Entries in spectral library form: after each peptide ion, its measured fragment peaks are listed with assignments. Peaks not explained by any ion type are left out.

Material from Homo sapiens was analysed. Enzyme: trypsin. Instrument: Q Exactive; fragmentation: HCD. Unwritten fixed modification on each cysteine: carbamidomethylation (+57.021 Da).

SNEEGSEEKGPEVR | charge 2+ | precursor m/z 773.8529
174.086 4 a2
175.119 30 y1
185.056 9 b2-NH3
202.082 49 b2
241.081 5 internal-EE-H2O
244.092 4 internal-NE
259.091 9 internal-EE
274.187 63 y2
313.113 4 b3-H2O
314.097 15 b3-NH3
331.124 33 b3
403.144 5 internal-EEGS
443.140 8 b4-NH3
460.166 9 b4
499.178 4 b5-H2O
500.281 23 y4
515.763 6 y9^2
544.271 23 y10^2
557.303 100 y5
599.789 11 y11-H2O^2
604.217 4 b6
608.792 33 y11^2
664.308 19 y12-H2O^2
673.313 29 y12^2
685.397 41 y6
715.247 5 b7-H2O
716.237 5 b7-NH3
721.827 5 y13-NH3^2
730.336 12 y13^2
764.846 32 prec-H2O^2
765.342 41 prec-NH3^2
814.442 36 y7
844.293 4 b8-H2O
845.277 4 b8-NH3
925.464 4 y8-H2O
943.484 25 y8
990.394 4 b9
1030.520 23 y9
1047.417 6 b10
1069.527 7 y10-H2O
1070.514 4 y10-NH3
1087.536 76 y10
1216.578 36 y11
1273.513 14 b12
1345.624 16 y12
1372.582 4 b13
ID confidence: near certain

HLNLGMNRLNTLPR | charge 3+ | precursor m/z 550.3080
175.119 12 y1
223.155 42 a2
251.150 37 b2
255.145 10 y2-NH3
272.171 7 y2
347.182 8 b3-H2O
544.636 6 prec-NH3^3
557.809 5 y9^2
586.321 13 y10^2
642.863 15 y11^2
691.374 9 y12-NH3^2
699.884 100 y12^2
756.427 63 y13^2
ID confidence: near certain

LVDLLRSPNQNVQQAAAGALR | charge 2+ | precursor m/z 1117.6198
158.091 3 y1-NH3
175.119 27 y1
271.176 3 y2-NH3
288.202 3 y2
328.187 9 b3
413.275 3 a4
416.260 6 y4
441.270 6 b4
470.273 3 y5-NH3
487.300 5 y5
558.334 4 y6
629.371 4 y7
710.455 14 b6
757.432 3 y8
780.459 3 b7-NH3
797.495 7 b7
803.428 3 b14^2
832.435 3 y16-NH3^2
840.940 4 y16^2
885.489 5 y9
954.029 100 y18^2
1003.031 3 y19-NH3^2
1003.537 5 y19-NH3^2 13C
1098.599 4 y11
1108.624 16 prec-H2O^2
1109.114 51 prec-NH3^2
1136.638 3 b10
1323.661 3 y13-NH3
1349.744 4 b12
1350.740 5 b12 13C
1420.743 4 y14-NH3
1437.752 21 y14
1477.801 4 b13
1507.751 3 y15-NH3
1524.787 23 y15
1605.859 3 b14
1663.870 6 y16-NH3
1676.890 4 b15
1747.928 5 b16
1818.956 5 b17
2032.119 4 a20
2060.127 9 b20
ID confidence: near certain